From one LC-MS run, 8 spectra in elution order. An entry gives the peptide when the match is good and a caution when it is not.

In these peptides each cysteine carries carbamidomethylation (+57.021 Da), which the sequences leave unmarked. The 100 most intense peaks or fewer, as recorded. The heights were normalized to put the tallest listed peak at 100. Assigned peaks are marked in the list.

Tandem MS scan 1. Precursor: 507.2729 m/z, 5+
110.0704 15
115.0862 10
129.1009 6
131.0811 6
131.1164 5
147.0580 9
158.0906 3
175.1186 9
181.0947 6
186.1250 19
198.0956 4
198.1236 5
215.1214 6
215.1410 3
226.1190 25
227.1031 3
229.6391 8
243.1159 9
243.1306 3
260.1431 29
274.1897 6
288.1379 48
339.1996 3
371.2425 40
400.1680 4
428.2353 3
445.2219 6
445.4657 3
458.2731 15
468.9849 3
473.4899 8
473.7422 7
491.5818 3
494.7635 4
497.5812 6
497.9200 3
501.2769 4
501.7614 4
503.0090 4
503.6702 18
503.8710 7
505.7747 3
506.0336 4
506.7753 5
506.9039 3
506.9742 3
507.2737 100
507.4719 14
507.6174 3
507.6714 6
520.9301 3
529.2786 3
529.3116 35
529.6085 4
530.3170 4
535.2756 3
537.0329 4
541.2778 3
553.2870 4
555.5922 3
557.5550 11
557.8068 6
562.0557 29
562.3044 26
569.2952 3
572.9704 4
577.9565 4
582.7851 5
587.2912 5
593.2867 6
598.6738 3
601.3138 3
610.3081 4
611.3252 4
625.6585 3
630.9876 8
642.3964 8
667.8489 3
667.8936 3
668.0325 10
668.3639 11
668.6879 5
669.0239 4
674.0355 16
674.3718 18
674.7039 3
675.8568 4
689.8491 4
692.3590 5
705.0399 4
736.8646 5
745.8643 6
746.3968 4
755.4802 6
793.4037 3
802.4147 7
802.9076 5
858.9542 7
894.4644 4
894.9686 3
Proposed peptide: unidentified

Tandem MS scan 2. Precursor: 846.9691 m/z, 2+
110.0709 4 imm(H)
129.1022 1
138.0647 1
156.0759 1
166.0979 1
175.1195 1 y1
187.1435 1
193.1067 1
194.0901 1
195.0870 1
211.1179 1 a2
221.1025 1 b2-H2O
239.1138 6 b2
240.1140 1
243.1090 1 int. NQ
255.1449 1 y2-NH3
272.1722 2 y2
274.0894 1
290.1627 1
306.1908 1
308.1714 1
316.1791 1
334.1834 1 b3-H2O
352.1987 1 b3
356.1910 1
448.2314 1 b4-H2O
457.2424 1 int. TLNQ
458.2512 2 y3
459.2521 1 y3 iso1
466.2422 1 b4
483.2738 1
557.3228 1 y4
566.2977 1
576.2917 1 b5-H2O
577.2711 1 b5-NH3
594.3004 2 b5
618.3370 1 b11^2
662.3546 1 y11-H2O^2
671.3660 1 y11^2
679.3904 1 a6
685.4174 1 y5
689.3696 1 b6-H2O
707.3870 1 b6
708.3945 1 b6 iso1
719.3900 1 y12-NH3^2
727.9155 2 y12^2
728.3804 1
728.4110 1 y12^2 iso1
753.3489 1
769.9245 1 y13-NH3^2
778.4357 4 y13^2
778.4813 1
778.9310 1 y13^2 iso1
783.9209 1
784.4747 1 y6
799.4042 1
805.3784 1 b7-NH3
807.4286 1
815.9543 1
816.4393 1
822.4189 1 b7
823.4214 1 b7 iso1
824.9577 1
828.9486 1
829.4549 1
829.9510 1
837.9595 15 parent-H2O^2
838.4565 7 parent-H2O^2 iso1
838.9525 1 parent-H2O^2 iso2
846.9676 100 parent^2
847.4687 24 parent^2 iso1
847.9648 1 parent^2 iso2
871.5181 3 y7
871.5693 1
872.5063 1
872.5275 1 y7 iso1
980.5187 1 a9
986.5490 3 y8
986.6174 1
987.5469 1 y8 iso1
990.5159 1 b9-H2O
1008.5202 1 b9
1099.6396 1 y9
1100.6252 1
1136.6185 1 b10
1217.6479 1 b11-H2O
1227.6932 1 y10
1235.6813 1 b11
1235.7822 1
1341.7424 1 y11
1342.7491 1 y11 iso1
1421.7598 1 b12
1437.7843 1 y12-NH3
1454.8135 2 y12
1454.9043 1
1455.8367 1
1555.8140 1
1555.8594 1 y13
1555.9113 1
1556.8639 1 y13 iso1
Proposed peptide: HTLNQIDSVKVWPR, 0.99
Chemical formula: C76H121N23O21
Backbone bonds with an ion: 13 of 13

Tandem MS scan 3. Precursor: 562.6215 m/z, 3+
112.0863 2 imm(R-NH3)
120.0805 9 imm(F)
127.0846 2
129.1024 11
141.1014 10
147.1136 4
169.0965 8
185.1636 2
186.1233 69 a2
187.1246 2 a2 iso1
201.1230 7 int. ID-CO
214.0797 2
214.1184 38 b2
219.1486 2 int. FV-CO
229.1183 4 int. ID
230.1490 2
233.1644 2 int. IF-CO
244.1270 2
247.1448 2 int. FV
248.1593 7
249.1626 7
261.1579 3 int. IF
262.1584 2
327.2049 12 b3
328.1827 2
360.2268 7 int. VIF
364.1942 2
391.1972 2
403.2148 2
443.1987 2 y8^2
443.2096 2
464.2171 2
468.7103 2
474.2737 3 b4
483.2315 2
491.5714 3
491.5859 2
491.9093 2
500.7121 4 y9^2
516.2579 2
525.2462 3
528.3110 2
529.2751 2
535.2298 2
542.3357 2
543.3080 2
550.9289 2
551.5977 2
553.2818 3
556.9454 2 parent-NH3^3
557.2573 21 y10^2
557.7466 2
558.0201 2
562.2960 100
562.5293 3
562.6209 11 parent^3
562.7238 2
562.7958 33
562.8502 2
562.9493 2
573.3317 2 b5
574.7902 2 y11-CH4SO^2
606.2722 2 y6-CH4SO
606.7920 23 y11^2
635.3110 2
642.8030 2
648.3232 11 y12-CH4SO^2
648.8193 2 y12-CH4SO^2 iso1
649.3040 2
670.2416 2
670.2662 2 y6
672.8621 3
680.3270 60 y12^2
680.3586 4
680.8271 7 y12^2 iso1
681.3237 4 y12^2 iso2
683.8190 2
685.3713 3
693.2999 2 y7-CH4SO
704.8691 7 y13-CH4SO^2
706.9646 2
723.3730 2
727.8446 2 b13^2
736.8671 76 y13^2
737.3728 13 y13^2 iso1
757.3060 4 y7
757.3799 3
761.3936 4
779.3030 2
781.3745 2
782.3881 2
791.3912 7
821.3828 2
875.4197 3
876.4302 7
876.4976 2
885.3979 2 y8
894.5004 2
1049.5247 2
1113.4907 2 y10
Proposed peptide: NVIFVIDKSGSM[Oxidation]M[Oxidation]GR, 0.99
Chemical formula: C71H120N20O23S2
Backbone bonds with an ion: 9 of 14

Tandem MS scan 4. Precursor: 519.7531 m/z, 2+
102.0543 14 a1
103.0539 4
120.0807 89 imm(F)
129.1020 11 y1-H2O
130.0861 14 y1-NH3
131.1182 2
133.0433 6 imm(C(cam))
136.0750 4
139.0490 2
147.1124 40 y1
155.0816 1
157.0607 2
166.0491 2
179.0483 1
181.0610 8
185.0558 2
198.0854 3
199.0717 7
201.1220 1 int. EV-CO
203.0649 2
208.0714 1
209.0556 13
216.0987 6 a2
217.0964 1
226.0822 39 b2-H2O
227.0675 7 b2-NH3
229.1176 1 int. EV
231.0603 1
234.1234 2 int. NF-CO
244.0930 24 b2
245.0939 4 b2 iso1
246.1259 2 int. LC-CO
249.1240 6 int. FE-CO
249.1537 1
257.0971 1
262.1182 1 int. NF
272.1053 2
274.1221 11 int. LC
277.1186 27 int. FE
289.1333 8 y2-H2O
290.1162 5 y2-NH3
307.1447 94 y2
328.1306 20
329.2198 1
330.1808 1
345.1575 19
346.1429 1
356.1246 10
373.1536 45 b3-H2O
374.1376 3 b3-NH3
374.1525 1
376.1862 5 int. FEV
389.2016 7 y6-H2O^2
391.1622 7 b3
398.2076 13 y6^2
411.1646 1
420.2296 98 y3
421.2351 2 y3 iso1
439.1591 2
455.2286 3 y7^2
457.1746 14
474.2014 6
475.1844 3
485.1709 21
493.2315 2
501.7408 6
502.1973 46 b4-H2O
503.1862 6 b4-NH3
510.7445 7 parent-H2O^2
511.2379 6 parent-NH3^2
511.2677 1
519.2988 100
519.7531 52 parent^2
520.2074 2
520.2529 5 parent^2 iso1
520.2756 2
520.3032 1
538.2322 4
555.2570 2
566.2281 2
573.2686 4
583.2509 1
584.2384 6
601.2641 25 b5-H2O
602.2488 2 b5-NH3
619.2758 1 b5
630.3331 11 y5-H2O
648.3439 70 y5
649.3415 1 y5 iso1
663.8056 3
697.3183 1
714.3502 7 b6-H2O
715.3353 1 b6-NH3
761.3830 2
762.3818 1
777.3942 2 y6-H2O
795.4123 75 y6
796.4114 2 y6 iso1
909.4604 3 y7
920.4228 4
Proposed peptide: ENFEVLCK, 0.99
Chemical formula: C45H71N11O15S
Backbone bonds with an ion: 6 of 7

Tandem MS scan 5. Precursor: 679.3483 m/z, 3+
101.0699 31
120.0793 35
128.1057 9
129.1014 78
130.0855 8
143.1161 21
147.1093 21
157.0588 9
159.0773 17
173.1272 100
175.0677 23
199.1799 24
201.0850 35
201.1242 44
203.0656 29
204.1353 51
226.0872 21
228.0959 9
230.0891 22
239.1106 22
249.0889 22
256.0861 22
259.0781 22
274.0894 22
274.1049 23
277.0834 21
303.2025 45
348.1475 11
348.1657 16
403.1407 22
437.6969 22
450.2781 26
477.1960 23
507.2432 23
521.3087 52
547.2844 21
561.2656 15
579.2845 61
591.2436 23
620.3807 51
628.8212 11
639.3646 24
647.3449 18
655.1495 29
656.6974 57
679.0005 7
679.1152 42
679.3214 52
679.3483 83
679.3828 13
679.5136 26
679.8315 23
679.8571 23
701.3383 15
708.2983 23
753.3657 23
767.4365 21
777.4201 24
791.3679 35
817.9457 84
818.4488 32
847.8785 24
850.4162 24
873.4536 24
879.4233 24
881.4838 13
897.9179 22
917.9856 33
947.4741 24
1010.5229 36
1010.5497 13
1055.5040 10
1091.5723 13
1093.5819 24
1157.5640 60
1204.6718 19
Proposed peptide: no confident match
Some peaks fit a peptide that may have been co-isolated: TVM[Oxidation]ENFVAFVGK (2+), giving 201.1242 [b2] | 204.1353 [y2] | 303.2025 [y3] | 521.3087 [y5] | 591.2436 [b5] | 620.3807 [y6] | 881.4838 [y8] | 1157.5640 [y10]

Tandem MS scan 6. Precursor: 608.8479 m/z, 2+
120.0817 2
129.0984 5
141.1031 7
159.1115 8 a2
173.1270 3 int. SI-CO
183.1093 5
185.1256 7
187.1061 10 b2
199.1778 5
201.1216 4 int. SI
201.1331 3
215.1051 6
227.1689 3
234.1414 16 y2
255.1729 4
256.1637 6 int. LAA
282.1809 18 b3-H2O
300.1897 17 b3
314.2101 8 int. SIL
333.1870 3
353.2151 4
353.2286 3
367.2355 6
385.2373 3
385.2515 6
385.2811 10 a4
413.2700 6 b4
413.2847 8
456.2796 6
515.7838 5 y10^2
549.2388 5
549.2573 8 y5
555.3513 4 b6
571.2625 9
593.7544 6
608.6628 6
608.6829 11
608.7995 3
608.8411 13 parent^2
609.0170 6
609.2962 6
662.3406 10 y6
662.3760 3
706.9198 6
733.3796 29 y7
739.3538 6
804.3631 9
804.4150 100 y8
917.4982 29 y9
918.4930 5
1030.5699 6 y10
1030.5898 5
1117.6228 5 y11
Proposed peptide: VSILAAIDEASK, 0.99
Chemical formula: C53H93N13O19
Backbone bonds with an ion: 8 of 11

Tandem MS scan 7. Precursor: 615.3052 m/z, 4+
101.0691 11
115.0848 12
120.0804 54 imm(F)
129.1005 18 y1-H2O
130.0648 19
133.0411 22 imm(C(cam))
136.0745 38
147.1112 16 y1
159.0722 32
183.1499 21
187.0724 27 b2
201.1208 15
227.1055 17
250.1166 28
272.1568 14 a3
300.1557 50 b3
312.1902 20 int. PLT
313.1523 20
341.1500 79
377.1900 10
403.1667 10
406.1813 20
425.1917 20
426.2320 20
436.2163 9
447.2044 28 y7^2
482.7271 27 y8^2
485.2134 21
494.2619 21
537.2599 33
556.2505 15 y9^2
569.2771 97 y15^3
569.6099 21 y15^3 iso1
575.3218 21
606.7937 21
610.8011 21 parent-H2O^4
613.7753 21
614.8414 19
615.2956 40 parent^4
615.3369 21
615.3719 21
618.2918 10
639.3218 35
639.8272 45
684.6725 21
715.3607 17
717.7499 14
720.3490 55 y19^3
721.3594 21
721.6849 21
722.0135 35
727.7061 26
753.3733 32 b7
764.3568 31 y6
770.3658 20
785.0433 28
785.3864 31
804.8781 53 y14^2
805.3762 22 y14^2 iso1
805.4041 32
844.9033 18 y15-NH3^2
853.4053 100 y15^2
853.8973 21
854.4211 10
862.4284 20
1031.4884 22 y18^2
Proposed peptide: DAIPENLPPLTADFAEDKDVCK, 0.90
Chemical formula: C107H168N26O38S
Backbone bonds with an ion: 10 of 21

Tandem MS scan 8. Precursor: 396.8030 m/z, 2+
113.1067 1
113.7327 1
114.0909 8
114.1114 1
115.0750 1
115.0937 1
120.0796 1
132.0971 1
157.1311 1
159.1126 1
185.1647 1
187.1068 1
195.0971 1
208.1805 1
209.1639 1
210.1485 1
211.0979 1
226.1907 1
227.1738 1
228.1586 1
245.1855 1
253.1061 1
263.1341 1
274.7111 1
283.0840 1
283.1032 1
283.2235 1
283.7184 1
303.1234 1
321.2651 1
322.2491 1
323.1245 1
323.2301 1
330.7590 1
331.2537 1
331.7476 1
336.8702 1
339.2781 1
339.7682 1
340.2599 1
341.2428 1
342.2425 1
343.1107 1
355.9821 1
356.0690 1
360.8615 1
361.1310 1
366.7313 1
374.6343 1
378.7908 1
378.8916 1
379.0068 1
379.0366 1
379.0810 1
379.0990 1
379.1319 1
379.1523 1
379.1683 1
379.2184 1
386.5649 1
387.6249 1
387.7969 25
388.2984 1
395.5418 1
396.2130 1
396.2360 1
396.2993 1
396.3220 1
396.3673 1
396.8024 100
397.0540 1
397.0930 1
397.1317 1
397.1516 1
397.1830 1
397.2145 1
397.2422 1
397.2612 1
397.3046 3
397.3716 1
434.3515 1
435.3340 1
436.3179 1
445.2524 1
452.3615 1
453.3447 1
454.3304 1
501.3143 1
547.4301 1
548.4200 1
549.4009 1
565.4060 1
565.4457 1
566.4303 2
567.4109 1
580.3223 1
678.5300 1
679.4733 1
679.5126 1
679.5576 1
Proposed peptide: unidentified

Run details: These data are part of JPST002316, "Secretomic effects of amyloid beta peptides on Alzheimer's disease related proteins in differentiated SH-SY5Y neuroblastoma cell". The biological material was derived from Homo sapiens. Protein cleavage by trypsin. The experiment used HCD for fragmentation.